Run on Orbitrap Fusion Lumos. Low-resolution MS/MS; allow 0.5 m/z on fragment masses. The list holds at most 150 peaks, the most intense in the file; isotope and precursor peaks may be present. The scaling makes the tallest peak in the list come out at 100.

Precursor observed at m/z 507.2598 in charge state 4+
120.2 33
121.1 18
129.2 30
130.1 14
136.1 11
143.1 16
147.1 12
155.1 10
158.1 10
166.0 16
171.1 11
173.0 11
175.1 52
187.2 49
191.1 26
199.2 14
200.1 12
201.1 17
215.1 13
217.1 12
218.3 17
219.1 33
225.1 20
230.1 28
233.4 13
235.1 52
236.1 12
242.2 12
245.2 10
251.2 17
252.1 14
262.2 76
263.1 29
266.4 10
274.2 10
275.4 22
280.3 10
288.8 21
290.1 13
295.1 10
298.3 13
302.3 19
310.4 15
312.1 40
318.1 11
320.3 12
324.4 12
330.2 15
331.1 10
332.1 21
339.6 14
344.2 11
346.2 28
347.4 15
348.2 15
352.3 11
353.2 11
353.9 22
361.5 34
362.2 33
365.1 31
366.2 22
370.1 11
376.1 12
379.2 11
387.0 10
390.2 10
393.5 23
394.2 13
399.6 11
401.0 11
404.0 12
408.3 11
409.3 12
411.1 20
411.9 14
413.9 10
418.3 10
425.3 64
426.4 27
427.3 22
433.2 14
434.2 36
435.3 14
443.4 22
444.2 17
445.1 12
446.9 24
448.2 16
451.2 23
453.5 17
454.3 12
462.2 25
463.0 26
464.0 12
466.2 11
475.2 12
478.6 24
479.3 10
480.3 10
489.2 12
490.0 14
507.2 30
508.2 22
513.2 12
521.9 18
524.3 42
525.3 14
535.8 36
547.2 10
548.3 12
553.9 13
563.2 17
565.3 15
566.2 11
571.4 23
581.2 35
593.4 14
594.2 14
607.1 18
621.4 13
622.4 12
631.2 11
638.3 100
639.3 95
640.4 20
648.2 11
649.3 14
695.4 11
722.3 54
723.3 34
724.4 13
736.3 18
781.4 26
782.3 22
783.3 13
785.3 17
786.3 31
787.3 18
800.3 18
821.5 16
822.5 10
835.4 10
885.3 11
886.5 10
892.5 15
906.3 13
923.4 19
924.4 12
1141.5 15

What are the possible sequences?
{"KIHSQEEAFAVM[Oxidation]DVLHR": "99%"}

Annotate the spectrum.
imm(F) = 120.2, y_1-17 = 158.1, y_1 = 175.1, b_2 = 242.2, y_2-17 = 295.1, y_2 = 312.1, b_6^2+ or b_3-17 = 362.2, b_3 = 379.2, y_3 = 425.3, b_4-18 = 448.2, b_8^2+ = 462.2, b_4 = 466.2, y_4 = 524.3, y_4 iso1 = 525.3, b_9^2+ = 535.8, b_10^2+ = 571.4, b_5 = 594.2, y_5 = 639.3, y_5 iso1 = 640.4, y_6 = 786.3, y_6 iso1 = 787.3, y_7 = 885.3, b_8 = 923.4, b_8 iso1 = 924.4, b_10 = 1141.5

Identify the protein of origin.
Pyridoxal kinase (Pdxk, O35331), residues 161 to 177.